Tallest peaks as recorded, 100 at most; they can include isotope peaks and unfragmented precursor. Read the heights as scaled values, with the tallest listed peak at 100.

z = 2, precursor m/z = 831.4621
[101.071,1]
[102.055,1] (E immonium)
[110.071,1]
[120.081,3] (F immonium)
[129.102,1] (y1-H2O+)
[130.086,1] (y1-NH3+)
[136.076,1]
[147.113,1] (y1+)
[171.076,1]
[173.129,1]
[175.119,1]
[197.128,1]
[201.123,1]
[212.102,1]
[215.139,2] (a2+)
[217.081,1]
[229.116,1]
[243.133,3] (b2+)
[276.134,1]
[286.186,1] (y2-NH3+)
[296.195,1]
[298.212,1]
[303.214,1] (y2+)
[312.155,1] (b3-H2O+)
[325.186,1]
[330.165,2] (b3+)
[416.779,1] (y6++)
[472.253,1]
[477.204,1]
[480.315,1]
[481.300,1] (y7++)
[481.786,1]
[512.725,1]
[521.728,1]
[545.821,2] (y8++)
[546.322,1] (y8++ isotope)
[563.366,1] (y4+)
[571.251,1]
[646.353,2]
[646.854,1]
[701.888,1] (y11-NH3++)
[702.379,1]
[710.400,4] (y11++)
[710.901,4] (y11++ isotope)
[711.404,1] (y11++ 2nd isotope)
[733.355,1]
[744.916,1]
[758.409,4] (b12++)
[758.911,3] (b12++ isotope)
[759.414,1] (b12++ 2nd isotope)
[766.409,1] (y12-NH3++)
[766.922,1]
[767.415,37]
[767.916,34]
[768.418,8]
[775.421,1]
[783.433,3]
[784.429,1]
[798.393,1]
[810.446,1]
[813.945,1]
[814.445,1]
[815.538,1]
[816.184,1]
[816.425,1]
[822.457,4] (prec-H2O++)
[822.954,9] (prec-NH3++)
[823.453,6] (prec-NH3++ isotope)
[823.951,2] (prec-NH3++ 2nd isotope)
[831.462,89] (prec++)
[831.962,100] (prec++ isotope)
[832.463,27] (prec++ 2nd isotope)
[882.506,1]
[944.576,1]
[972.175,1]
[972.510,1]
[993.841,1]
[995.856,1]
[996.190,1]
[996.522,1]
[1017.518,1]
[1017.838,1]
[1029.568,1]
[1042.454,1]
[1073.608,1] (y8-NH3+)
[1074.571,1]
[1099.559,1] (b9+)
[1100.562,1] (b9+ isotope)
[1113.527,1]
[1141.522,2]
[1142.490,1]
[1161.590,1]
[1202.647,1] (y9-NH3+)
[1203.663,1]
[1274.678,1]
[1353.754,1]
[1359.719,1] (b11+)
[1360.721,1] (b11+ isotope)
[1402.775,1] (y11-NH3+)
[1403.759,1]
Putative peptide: IESLEEEIRFLRK
Match confidence: 99%
Next best: none
Mods: none | Elemental formula: C74H124N20O23 | Calculated mass: 1660.9148 Da | Intensity explained: 70% | Bond coverage: 8 of 12 | Protein's organism: Homo sapiens

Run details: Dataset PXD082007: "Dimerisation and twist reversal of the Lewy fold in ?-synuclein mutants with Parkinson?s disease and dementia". The sample under study is from Homo sapiens. Conditions of this sample: material: brain; extract: sarkosyl-insoluble fraction; method: label-free LC-MS/MS, Q Exactive Plus. Protein digestion was performed with trypsin. Which fragmentation method? HCD.